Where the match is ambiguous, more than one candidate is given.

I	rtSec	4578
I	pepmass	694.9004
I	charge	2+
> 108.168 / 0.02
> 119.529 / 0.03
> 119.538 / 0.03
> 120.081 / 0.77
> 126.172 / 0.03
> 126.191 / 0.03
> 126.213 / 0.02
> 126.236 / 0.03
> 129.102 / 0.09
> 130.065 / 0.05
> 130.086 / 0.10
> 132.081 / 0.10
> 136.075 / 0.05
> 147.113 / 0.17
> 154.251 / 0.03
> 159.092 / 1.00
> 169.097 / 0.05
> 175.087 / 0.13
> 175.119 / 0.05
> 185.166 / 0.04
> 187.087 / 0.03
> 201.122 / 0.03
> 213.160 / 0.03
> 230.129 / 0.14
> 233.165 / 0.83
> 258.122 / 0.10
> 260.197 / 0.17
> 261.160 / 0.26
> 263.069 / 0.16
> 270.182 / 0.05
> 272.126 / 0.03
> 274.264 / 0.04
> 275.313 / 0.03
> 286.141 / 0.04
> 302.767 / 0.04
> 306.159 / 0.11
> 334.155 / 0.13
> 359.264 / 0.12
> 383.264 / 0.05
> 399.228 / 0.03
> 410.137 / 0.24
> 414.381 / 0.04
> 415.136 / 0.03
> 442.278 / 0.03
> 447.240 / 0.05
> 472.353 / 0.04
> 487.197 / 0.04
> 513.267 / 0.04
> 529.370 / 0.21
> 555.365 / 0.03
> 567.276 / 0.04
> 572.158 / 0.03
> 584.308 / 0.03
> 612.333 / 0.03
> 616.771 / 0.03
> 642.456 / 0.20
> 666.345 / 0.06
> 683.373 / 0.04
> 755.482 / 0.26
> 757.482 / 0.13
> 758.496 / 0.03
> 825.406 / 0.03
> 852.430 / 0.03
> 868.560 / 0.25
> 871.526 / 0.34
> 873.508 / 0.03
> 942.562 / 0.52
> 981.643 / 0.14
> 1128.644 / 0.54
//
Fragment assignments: 147.11 [y1], 260.20 [y2], 359.26 [y3], 472.35 [y4], 529.37 [y5], 642.46 [y6], 757.48 [y7], 871.53 [y8], 942.56 [y9], 1128.64 [y10], 261.16 [b2], 447.24 [b3], 129.10 [y1-H2O], 130.09 [y1-NH3], 233.17 [a2], 185.17 [int. LV-CO], 213.16 [int. LV], 230.13 [int. WA-CO], 258.12 [int. WA], 270.18 [int. GLV], 286.14 [int. DLG], 306.16 [int. FW-CO], 334.16 [int. FW], 383.26 [int. LGLV], 487.20 [int. WAND], 120.08 [F immonium], 159.09 [W immonium]
Putative IDs:
1. IFWANDLGLVLK [confident, 99%]
Modified residues: none; Formula: C68H105N15O16; Share of listed intensity explained: 72%; Protein match: Calnexin 14D (Cnx14D, Q9VXF6); Organism: Drosophila melanogaster; Residues the ladder does not order: I1-F2

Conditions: Sample origin: Drosophila melanogaster. Conditions of this sample: material: flight muscle. Protease used: trypsin. Data were collected with HCD fragmentation on Q Exactive HF.